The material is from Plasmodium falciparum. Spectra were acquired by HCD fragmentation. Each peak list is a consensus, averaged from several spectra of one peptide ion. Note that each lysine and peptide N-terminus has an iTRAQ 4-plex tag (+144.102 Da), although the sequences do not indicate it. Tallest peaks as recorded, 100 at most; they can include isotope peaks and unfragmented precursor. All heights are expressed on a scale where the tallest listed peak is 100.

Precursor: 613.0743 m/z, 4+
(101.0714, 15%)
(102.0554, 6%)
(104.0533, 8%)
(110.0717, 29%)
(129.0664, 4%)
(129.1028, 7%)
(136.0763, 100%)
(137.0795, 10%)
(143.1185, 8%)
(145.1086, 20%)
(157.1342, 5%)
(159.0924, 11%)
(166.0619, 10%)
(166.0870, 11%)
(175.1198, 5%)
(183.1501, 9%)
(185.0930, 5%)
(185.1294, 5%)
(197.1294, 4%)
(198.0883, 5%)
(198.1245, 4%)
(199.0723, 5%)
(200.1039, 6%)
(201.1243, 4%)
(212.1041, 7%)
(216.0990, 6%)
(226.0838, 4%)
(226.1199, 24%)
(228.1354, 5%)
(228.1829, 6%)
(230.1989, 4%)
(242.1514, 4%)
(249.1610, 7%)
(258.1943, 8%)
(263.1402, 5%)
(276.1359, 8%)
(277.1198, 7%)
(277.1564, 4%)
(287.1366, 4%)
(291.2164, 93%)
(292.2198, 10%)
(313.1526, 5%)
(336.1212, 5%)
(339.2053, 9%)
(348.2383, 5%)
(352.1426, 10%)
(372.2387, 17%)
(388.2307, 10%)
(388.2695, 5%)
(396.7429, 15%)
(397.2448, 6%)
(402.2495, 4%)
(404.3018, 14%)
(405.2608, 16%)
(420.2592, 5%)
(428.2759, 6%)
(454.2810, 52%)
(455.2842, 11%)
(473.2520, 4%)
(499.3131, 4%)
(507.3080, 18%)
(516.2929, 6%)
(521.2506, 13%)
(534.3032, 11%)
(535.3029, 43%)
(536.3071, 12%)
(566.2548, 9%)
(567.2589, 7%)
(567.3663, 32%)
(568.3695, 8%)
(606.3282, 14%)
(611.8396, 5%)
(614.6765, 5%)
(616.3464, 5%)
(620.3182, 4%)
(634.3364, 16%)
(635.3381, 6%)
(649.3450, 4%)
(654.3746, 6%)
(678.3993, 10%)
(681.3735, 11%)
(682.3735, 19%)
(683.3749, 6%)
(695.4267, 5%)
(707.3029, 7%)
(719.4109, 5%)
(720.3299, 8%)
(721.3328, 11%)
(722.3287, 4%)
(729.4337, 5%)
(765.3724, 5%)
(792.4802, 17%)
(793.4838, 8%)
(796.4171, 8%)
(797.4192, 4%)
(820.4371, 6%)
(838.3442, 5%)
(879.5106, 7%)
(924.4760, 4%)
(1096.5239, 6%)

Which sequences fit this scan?
INYFNQNGYLAQSPQLYK - 99%

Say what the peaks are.
136.0763 imm. Y, 291.2164 y1, 454.2810 y2, 535.3029 b3, 567.3663 y3, 226.1199 int PQ, 145.1086 tag ion, 682.3735 b4, 507.3080 a3, 372.2387 b2, 792.4802 y5, 101.0714 imm. Q, 396.7429 y5²⁺, 536.3071 b3+i, 455.2842 y2+i, 678.3993 y4-NH3, 292.2198 y1+i, 137.0795 imm. Y+i, 388.2307 y5-NH3²⁺, 339.2053 int PQL, 793.4838 y5+i, 568.3695 y3+i, 258.1943 b1, 796.4171 b5, 879.5106 y6, 249.1610 int YL-CO, 216.0990 int QS, 683.3749 b4+i, 397.2448 y5²⁺+i, 654.3746 a4, 200.1039 int AQ, 198.0883 int QS-H2O, 185.1294 int LA, 695.4267 y4, 157.1342 int LA-CO, 185.0930 int SP, 313.1526 int QSP, 287.1366 int AQS, 924.4760 b6, 198.1245 int PQ-CO, 797.4192 b5+i, 230.1989 a1, 242.1514 int QL, 277.1564 int YL

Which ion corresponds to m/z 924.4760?
The ion at m/z 924.4760 is b6, corresponding to the first 6 residues (INYFNQ), charge 1+.

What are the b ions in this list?
b1, b2, b3, b4, b5 and b6.